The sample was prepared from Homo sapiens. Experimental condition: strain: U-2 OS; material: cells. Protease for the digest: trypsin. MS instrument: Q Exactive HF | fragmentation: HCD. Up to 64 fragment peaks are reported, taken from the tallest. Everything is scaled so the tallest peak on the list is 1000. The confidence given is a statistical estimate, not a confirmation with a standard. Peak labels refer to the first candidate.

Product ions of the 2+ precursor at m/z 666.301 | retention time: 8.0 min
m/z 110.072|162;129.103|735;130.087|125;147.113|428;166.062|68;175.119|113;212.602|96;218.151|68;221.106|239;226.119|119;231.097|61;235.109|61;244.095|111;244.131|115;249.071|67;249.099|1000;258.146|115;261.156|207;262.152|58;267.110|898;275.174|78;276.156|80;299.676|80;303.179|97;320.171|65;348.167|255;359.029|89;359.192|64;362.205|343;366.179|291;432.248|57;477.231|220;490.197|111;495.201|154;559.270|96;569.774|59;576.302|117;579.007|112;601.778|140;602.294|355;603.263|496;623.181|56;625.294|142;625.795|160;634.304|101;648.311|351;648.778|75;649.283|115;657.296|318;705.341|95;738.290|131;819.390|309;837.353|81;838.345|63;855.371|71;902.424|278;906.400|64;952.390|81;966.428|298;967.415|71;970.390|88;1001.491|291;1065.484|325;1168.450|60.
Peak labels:
  147.113 y1
  261.156 y2
  362.205 y3
  477.231 y4
  576.302 y5
  705.341 y6
  819.390 y7
  966.428 y8
  1065.484 y9
  601.778 y10²⁺
  267.110 b2
  366.179 b3
  855.371 b7
  970.390 b8
  129.103 y1-H2O
  130.087 y1-NH3
  244.131 y2-NH3
  559.270 y5-NH3
  902.424 y8-CH4SO
  1001.491 y9-CH4SO
  249.099 b2-H2O
  348.167 b3-H2O
  495.201 b4-H2O
  738.290 b6-H2O
  837.353 b7-H2O
  838.345 b7-NH3
  906.400 b8-CH4SO
  952.390 b8-H2O
  1168.450 b10-NH3
  634.304 precursor-CH4SO²⁺
  657.296 precursor-H2O²⁺
  244.095 NE internal
  490.197 VM(ox)NE internal
  110.072 imm. H
Sequences that fit:
- EHVM(ox)NEVDTNK (near certain)
Modifications: oxidation on M4
Calculated mass: 1330.5823 Da
Share of listed intensity explained: 69%
Taxon: Homo sapiens
Order taken from the database: none